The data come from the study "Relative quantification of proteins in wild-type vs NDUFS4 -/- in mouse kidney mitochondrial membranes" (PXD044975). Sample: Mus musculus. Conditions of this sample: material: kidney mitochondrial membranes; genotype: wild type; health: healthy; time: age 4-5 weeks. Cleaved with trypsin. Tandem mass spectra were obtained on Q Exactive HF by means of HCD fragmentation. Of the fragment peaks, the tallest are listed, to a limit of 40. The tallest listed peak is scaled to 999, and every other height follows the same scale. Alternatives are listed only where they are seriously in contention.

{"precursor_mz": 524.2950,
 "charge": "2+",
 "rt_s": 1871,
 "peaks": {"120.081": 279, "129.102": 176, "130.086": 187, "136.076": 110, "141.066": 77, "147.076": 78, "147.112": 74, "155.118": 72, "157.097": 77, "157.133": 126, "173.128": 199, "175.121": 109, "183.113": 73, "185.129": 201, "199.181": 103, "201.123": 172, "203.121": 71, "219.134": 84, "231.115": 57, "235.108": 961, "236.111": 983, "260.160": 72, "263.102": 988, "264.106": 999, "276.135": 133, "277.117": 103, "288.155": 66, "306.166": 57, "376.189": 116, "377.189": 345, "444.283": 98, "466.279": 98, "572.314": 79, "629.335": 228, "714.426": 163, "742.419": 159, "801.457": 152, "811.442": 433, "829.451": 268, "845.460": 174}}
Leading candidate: RTGIGSGLSLS
Conf.: 85%
Other candidates: something else, 15%
PTMs: none | Elemental formula: C43H78N14O16 | Calculated monoisotopic mass: 1046.5720 Da | Mass error: +3.3 ppm | Matched intensity: 21% | Bond coverage: 4 of 10 | Protein match: Very long-chain specific acyl-CoA dehydrogenase, mitochondrial (Acadvl, P50544) | Taxon: Mus musculus | Measured neutral mass: 1046.575 Da | Order not shown by the fragments: R1-S6, L10-S11
Peak assignments: y2-H2O 201.123, y2 219.134, y3-H2O 288.155, y3 306.166, b6 572.314, b7 629.335, a8 714.426, b8 742.419, a9 801.457, b9-H2O 811.442, b9 829.451